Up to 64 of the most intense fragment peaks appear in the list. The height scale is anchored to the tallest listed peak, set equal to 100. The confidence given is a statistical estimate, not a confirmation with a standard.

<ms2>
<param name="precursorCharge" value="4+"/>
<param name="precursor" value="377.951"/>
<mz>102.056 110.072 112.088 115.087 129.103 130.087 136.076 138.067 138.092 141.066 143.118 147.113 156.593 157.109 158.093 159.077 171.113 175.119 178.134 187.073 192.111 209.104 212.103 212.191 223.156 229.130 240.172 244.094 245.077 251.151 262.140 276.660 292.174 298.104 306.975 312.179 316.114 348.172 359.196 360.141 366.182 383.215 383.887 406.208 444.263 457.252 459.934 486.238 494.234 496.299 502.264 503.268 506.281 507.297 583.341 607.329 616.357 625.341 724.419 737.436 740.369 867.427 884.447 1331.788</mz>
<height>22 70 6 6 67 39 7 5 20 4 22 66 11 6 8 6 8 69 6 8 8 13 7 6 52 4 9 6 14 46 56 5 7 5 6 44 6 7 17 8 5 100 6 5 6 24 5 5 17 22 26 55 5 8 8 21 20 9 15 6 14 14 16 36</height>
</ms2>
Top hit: KKTPNEADEIAHR, probability 99%
PTMs: none
Chemical formula: C63H105N21O22
Calculated mass: 1507.7743 Da
Explained intensity: 49%
Bond coverage: 8 of 12
Neutral mass: 1507.775 Da
Order not shown by the fragments: T3-E6
Assigned peaks: 102.056 immonium E, 110.072 immonium H, 112.088 immonium R-NH3, 129.103 b2++, 156.593 y2++, 157.109 y1-H2O, 158.093 y1-NH3, 159.077 int AD-CO, 171.113 b3-NH3++, 175.119 y1, 187.073 int AD, 192.111 y3++, 209.104 int AH, 212.103 int PN, 240.172 b2-NH3, 244.094 int NE, 245.077 int DE, 276.660 b5-NH3++, 298.104 int EAD-H2O, 312.179 y2, 316.114 int EAD, 383.215 y3, 406.208 y7++, 496.299 y4, 607.329 y5-H2O, 625.341 y5, 740.369 y6, 867.427 b8-NH3, 884.447 b8

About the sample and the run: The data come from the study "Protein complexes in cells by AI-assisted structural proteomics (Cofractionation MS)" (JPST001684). Organism: Bacillus subtilis subsp. subtilis str. 168. Conditions of this sample: strain: 168. Proteins were subjected to digestion with trypsin. Recorded on Q Exactive.